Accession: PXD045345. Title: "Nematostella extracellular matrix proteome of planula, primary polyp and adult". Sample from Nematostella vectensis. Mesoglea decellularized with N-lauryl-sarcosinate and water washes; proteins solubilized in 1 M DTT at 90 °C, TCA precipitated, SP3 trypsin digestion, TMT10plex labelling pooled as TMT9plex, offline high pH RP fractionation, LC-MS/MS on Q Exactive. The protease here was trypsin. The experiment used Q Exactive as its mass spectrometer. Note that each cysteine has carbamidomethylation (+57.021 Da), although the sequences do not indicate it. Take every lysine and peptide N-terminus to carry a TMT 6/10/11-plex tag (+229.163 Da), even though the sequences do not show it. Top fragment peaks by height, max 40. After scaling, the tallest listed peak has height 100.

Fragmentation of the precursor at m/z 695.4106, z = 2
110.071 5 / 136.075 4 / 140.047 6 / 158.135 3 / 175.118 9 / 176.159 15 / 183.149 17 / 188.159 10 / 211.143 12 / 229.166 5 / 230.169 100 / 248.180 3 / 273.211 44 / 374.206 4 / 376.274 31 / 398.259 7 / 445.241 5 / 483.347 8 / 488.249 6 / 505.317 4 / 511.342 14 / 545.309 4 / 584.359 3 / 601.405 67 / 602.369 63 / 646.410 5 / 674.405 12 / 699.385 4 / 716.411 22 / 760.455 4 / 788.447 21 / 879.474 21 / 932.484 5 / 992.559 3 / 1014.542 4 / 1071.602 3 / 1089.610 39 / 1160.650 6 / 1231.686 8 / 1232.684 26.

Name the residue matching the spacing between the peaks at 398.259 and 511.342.
Here the gap is 113.083, a match for leucine or isoleucine (L/I) with its residue mass of 113.084.

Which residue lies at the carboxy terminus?
K (lysine).

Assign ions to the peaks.
imm Y 136.08, PI-CO internal 183.15, PI internal 211.14, tag ion 230.17, a1 273.21, PIY internal 374.21, y1 376.27, b2 398.26, a3 483.35, PIYN internal 488.25, y2 505.32, b3 511.34, y7 2+ 545.31, y3-H2O 584.36, y3 602.37, a4 646.41, b4 674.41, y4-NH3 699.39, y4 716.41, a5 760.46, b5 788.45, y5 879.47, y6 992.56, b7 1014.54, y7-H2O 1071.60, y7 1089.61

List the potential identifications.
APIYNPEK
How sure: high, 99%
Other candidates: -

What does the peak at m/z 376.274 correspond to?
It is y1 at m/z 376.274: the last residue (K), charge 1+.